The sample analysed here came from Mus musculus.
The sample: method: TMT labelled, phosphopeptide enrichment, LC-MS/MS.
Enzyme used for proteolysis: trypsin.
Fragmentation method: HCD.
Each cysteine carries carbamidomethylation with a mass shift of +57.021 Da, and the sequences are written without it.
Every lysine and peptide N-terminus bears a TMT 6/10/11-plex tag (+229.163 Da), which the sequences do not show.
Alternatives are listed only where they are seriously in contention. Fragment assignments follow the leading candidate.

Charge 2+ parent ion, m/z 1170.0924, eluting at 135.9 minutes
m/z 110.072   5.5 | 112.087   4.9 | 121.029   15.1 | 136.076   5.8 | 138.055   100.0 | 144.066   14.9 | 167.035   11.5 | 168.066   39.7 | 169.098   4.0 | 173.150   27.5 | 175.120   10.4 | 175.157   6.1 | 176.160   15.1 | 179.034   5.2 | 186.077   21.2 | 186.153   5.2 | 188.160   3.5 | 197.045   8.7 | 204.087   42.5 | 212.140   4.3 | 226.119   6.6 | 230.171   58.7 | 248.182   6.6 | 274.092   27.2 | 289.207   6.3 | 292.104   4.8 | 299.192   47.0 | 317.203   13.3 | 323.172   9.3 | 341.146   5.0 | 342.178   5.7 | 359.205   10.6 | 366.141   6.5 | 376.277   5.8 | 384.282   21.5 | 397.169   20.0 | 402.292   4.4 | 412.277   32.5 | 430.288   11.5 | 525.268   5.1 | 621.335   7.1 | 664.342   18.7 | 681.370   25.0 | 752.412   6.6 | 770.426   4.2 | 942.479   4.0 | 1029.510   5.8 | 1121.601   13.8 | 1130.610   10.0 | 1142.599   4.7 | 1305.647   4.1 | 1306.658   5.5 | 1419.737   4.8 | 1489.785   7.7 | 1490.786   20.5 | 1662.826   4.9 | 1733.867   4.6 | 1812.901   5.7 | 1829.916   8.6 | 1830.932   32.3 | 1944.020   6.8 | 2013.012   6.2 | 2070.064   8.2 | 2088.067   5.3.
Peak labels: 175.120 (y1 +R); 359.205 (y3 +PS); 681.370 (y6 +PPQ); 942.479 (y8 +FN); 1029.510 (y9 +S); 1142.599 (y10 +L); 1489.785 (y13 +ALY); 1829.916 (y17); 397.169 (b1 +S(ph)); 342.178 (y3-17); 664.342 (y6-17); 1812.901 (y17-17); 412.277 (b2-98); 752.412 (b6-98); 112.087 (immonium R-17); 136.076 (immonium Y); 230.171 (tag ion)
Likeliest peptide: S(ph)LPAGDALYLSFNPPQPSR, 99%
Theoretical neutral mass: 2338.1562 Da | Explained intensity: 27% | Backbone bonds with an ion: 9 of 18 | From protein: Rho guanine nucleotide exchange factor 2 (Arhgef2, Q60875) | Position in protein: 885-903 | Precursor neutral mass: 2338.170 Da | Order taken from the database: P3-D6, A7-Y9, F12-N13, P14-Q16, P17-S18